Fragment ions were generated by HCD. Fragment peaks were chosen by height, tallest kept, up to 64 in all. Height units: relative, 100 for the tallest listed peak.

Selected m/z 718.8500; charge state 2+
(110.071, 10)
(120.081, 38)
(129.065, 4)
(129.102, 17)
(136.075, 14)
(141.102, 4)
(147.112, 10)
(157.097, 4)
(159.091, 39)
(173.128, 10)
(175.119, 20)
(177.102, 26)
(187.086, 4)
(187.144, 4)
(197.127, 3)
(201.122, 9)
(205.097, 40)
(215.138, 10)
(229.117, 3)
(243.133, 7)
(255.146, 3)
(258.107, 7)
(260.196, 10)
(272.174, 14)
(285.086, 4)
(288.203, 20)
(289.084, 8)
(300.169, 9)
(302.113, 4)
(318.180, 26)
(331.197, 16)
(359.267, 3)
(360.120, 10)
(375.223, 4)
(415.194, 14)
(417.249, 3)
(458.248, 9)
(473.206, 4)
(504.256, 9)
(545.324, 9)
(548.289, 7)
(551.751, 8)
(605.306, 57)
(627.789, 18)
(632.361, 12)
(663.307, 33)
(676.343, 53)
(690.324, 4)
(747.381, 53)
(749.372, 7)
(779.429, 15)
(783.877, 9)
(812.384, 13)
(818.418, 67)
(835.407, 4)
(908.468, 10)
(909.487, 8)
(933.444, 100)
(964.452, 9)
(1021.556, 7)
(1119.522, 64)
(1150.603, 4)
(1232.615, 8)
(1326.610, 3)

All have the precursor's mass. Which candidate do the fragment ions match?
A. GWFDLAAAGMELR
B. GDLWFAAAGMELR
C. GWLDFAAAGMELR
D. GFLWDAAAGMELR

Chosen: D (GFLWDAAAGMELR). b and y ions that find a matching peak: 9 for A, 9 for B, 9 for C and 15 for D.

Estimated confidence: confident, 99%
Peak labels:
ion	m/z
y1	175.12
y2	288.20
y3	417.25
y4	548.29
y5	605.31
y6	676.34
y7	747.38
y8	818.42
y9	933.44
y10	1119.52
y11	1232.62
b2	205.10
b3	318.18
b4	504.26
b6	690.32
y10-NH3++	551.75
b2-H2O	187.09
b3-H2O	300.17
a2	177.10
int AG	129.07
int EL-CO	215.14
int EL	243.13
int DAA	258.11
int WD	302.11
int LWD	415.19
immonium F	120.08
immonium W	159.09